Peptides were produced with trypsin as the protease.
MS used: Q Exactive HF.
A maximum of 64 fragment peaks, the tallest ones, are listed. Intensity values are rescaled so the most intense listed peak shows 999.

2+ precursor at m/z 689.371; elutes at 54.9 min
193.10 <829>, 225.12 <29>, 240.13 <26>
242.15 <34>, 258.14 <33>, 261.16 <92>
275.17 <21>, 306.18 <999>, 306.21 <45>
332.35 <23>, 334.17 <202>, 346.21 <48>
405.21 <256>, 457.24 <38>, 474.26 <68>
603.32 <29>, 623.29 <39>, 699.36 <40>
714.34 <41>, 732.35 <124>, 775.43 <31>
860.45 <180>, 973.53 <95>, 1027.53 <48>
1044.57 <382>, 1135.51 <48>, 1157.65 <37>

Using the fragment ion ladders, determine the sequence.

Precursor m/z 689.371 at 2+ works out to 1376.727 Da neutral mass.

From the C-terminus, the y series, with water plus one proton (19.018) as its origin:
y2 275.17: +256.15 = perhaps K + Q (order unknown)
y3 346.21: +71.04 = A
y4 474.26: +128.05 = Q
y5 603.32: +129.06 = E
y6 732.35: +129.03 = E
y7 860.45: +128.10 = K
y8 973.53: +113.08 = L/I
y9 1044.57: +71.04 = A
y10 1157.65: +113.08 = L/I
Whole peptide (MH+) minus the last y ion: 220.08 = Y with the terminal +57.02

b-ion series, N-terminus onward, starting at 1.007 (a proton):
b2 334.17: +333.16 = perhaps F + W (order unknown)
b3 405.21: +71.04 = A
b ion 775.43: +370.22 = a gap (residues unknown)

These steps get as far as [Carbamidomethyl]-YLALKEEQA(256.15 Da), leaving the gaps open. Any L could be I.

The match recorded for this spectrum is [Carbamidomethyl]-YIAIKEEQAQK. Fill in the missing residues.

QK accounts for the 256.15 gap (calc. 256.154).
The whole peptide comes to 1376.730 Da, against 1376.727 measured.

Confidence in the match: 0.90
Marked peaks:
193.10,a1+
258.14,y2-NH3+
275.17,y2+
306.18,a2+
334.17,b2+
346.21,y3+
405.21,b3+
457.24,y4-NH3+
474.26,y4+
603.32,y5+
714.34,y6-H2O+
732.35,y6+
775.43,b6+
860.45,y7+
973.53,y8+
1027.53,y9-NH3+
1044.57,y9+
1157.65,y10+